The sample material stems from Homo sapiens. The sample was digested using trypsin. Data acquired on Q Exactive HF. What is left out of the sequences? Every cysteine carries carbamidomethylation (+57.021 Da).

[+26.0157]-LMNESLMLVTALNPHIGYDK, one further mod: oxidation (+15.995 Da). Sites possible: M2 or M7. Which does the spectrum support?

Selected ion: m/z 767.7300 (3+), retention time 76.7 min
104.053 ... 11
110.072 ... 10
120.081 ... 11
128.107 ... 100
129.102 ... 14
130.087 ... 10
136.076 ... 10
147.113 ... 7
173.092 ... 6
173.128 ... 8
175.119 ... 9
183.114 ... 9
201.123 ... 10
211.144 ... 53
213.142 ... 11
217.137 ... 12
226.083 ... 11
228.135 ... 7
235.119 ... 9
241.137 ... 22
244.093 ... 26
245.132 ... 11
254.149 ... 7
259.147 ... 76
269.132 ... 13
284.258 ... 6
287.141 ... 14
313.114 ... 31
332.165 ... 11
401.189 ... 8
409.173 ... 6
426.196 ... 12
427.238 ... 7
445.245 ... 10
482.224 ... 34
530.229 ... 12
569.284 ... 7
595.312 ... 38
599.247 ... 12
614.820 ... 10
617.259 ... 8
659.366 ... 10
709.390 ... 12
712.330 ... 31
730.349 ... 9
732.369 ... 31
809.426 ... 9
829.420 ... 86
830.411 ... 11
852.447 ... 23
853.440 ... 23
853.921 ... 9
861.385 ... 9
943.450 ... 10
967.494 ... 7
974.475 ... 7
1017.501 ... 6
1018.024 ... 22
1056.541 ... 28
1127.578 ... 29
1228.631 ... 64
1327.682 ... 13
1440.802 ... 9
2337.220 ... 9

M2 fits b2 at 287.141, b4 at 530.229 and b6 at 730.349; the alternative, M7, fails to. The modification sits at M2, so the peptide is [+26.0157]-LM[+15.9949]NESLMLVTALNPHIGYDK.

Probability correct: 90%
Peak assignments:
immonium M 104.053
immonium H 110.072
y1-H2O 129.102
y1-NH3 130.087
immonium Y 136.076
y1 147.113
int. TA 173.092
int. SL-CO 173.128
int. SL-H2O 183.114
int. SL 201.123
int. LM-CO 217.137
int. NE-H2O 226.083
int. LN 228.135
int. PH 235.119
int. NE 244.093
int. LM 245.132
a2 259.147
b2-H2O 269.132
b2 287.141
int. SLM 332.165
b3 401.189
int. SLML 445.245
y4 482.224
b4 530.229
y5 595.312
b5-H2O 599.247
y11²⁺ 614.820
b5 617.259
b6-H2O 712.330
b6 730.349
y6 732.369
y7 829.420
b15²⁺ 853.921
b7 861.385
y8 943.450
b8 974.475
y9 1056.541
y10 1127.578
y11 1228.631
y12 1327.682
y13 1440.802